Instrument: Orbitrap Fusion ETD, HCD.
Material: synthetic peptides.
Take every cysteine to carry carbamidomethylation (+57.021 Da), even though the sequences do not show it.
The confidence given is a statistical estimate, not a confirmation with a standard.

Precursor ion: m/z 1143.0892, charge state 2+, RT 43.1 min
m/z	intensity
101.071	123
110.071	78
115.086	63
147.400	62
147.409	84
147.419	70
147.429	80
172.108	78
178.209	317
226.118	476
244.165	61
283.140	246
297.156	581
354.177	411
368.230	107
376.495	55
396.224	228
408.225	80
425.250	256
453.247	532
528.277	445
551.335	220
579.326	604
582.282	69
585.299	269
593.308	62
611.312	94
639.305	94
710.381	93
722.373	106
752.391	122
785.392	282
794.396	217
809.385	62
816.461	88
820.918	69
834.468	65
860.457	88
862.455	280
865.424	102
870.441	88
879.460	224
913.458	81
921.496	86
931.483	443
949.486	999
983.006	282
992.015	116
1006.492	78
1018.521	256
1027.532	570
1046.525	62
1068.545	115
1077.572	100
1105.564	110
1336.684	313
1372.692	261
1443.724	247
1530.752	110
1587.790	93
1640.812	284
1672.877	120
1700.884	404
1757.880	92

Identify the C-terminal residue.
The residue is glycine (G).

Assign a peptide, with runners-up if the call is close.
GASLLHPWSPPTQASGLGPQAVGG
Confidence: very strong
Other candidates: -

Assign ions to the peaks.
a2 101.071; H immonium 110.071; internal PQ 226.118; internal GPQ 283.140; internal PQA 297.156; internal GPQA 354.177; internal LGPQ 396.224; internal PQAVG 453.247; y6 528.277; a6 551.335; b6 579.326; internal PPTQAS 582.282; y7 585.299; b14^2 722.373; b16-H2O^2 785.392; b16^2 794.396; a8 834.468; b8 862.455; b18-H2O^2 870.441; b18^2 879.460; y11 913.458; a9 921.496; b9-H2O 931.483; b9 949.486; b20-H2O^2 983.006; b20^2 992.015; b21-H2O^2 1018.521; b21^2 1027.532; b10 1046.525; b22-NH3^2 1068.545; b23^2 1105.564; y15 1336.684; b13 1372.692; b14 1443.724; b15 1530.752; b16 1587.790; a17 1672.877; b17 1700.884; b18 1757.880

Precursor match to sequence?
m/z (calc) = 1143.0873; error = +1.7 ppm.

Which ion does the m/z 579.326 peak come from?
You are looking at b6 at m/z 579.326, which corresponds to the first 6 residues (GASLLH), charge 1+.